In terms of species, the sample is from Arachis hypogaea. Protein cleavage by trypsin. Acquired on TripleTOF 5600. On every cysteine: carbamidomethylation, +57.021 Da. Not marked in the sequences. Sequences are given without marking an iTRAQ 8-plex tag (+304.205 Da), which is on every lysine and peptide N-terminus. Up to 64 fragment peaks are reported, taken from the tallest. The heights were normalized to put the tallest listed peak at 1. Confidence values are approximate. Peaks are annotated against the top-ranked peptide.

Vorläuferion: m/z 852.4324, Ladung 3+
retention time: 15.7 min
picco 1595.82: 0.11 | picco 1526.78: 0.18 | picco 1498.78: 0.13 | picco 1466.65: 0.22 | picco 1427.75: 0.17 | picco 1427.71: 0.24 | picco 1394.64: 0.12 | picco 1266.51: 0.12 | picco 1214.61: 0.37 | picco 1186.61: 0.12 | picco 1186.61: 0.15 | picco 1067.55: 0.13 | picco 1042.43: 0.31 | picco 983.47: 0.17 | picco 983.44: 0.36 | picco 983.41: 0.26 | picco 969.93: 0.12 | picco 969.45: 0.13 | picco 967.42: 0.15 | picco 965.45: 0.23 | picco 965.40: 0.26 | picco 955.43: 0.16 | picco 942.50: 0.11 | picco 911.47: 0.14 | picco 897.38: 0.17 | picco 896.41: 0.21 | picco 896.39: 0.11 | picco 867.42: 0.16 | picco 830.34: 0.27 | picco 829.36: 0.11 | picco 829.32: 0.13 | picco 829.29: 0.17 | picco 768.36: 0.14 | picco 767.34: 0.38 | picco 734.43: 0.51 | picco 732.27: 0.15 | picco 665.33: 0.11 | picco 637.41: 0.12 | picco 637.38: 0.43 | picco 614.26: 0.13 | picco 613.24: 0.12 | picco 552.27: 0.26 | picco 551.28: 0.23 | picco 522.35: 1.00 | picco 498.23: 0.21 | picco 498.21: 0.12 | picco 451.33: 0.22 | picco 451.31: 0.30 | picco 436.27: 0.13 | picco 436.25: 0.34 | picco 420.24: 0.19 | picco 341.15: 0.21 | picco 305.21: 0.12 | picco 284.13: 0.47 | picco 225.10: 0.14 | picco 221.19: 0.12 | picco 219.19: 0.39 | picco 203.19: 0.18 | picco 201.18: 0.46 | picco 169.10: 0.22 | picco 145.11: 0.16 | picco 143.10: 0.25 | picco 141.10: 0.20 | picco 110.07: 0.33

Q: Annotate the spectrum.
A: 451.31 = y1 +K; 522.35 = y2 +A; 637.38 = y3 +N[Deamidated]; 734.43 = y4 +P; 420.24 = b1 +D; 1067.55 = b7; 1214.61 = b8 +F; 1427.71 = b10 +VN; 1526.78 = b11 +V; 911.47 = b14++ +SHA; 1595.82 = b12-H2O; 867.42 = b13-NH3++; 1186.61 = a8; 1498.78 = a11; 110.07 = Imm-H; 305.21 = cleaved tag

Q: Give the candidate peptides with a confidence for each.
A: DREFAGSFVNVSHAPN[Deamidated]AK (99%)

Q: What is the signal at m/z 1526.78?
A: m/z 1526.78 is due to b11, that is, the first 11 residues (DREFAGSFVNV), charge 1+.

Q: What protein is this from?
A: Tyrosinase copper-binding domain-containing protein (Ahy_B03g063277, A0A444ZWV1), residues 507 to 524; number of other genes with the same peptide: 1.

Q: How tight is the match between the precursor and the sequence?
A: The theoretical m/z is 852.4536, which gives an error of -24.9 ppm.

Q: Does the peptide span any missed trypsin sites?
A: 1 missed, following R2.